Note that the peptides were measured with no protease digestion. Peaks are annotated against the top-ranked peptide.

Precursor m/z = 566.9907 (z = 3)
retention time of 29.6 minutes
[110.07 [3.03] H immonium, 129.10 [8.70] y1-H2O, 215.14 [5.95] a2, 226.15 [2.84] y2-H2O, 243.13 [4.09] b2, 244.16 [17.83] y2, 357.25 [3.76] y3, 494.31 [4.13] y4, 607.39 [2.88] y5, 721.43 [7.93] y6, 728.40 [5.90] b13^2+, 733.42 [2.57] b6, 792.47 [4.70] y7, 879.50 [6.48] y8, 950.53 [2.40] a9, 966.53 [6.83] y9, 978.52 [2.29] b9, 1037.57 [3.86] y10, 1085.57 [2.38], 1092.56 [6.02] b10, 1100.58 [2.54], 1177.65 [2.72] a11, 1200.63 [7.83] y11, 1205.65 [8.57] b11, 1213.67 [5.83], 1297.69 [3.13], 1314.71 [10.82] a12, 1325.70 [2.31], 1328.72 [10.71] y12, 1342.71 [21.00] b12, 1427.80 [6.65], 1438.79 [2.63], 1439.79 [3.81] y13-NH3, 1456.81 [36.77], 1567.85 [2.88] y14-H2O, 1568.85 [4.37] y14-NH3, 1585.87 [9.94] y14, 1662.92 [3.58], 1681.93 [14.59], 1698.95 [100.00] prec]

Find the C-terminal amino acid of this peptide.
Lysine [K].

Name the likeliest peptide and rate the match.
LEKKYASSANLHLPK, 99%

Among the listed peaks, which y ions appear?
y2, y3, y4, y5, y6, y7, y8, y9, y10, y11, y12 and y14.